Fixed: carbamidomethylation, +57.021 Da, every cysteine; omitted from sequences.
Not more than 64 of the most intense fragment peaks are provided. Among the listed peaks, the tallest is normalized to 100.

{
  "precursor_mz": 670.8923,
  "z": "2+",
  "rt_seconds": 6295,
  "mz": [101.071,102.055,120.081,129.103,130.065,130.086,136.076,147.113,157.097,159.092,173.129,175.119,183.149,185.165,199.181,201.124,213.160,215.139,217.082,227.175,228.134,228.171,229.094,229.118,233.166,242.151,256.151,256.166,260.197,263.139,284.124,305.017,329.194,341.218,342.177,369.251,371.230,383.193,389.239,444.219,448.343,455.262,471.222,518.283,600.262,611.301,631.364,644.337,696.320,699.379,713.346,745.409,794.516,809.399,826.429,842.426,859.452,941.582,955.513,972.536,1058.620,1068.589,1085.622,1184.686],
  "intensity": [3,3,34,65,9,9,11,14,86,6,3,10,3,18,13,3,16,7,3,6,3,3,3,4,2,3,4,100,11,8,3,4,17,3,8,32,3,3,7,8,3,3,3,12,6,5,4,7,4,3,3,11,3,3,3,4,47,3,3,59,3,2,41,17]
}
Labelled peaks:
256.17: b2
157.10: b1
129.10: a1
972.54: y8
859.45: y7
1085.62: y9
369.25: b3
185.17: internal VI-CO
1184.69: y10
213.16: internal VI
147.11: y1
199.18: internal IL-CO
518.28: y4
745.41: y6
260.20: y2
130.09: y1-NH3
342.18: internal LNN
389.24: y3
227.18: internal IL
842.43: y7-NH3
631.36: y5
228.17: a2
371.23: y3-H2O
102.06: immonium E
229.09: internal NN
228.13: internal LN
471.22: internal NNLE
955.51: y8-NH3
455.26: internal ILNN
341.22: internal ILN
1068.59: y9-NH3
Proposed sequence: [+43.0058]-IVILNNLEELK
Estimated confidence: 99%
Competing matches: none close
Modified residues: carbamylation on the N-terminus
Formula: C60H105N15O19
Theoretical neutral mass: 1339.7711 Da
Share of listed intensity explained: 76%
Bonds covered: 10 of 10
Source protein: Pleckstrin homology-like domain family B member 2 (PHLDB2, Q86SQ0)
Protein positions: 595-605
Organism: Homo sapiens
Order not shown by the fragments: none

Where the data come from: Species sampled: Homo sapiens. The sample: material: kidney tissue; method: LC-MS/MS, Q Exactive HF. Cleaved with trypsin. Fragmentation was carried out by HCD.